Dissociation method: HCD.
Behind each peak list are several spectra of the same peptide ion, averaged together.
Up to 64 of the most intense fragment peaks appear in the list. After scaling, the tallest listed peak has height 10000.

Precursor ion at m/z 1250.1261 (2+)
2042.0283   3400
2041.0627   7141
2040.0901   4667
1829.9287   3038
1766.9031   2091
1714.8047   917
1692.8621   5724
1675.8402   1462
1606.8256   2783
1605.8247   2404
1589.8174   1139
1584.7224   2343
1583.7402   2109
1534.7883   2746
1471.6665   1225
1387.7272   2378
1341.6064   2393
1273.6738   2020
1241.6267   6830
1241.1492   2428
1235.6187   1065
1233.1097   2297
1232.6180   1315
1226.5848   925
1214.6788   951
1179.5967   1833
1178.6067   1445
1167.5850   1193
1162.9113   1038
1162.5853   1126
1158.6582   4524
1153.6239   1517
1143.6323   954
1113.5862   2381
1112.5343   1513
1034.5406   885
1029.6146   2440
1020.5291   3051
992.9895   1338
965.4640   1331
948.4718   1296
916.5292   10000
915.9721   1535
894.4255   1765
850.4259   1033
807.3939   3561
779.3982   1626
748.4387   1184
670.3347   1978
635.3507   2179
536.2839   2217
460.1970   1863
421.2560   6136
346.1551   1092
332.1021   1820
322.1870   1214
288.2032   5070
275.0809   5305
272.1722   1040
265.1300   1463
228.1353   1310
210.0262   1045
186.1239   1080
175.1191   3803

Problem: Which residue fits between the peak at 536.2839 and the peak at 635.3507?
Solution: The gap is 99.0668, which matches valine (V), residue mass 99.0684.

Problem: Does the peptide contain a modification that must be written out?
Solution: Yes, this peptide has carbamidomethylation on C2.

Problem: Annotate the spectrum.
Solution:
* 175.1191 = y1
* 322.1870 = y2
* 421.2560 = y3
* 536.2839 = y4
* 635.3507 = y5
* 748.4387 = y6
* 916.5292 = y8
* 1029.6146 = y9
* 1158.6582 = y10
* 1273.6738 = y11
* 1387.7272 = y12
* 1534.7883 = y13
* 1605.8247 = y14
* 1692.8621 = y15
* 1829.9287 = y16
* 1020.5291 = y18++
* 275.0809 = b2
* 332.1021 = b3
* 460.1970 = b4
* 670.3347 = b6
* 807.3939 = b7
* 894.4255 = b8
* 965.4640 = b9
* 1112.5343 = b10
* 1226.5848 = b11
* 1341.6064 = b12
* 1583.7402 = b14
* 1675.8402 = y15-NH3
* 779.3982 = a7
* 1241.6267 = p-NH3++
* 186.1239 = GK internal
* 346.1551 = C(+57.02)GK internal
* 1584.7224 = b14 isotope
* 1606.8256 = y14 isotope

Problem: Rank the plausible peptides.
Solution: NC(+57.02)GKPLHSAFNDEIPAIVDVFR (confidence 0.99)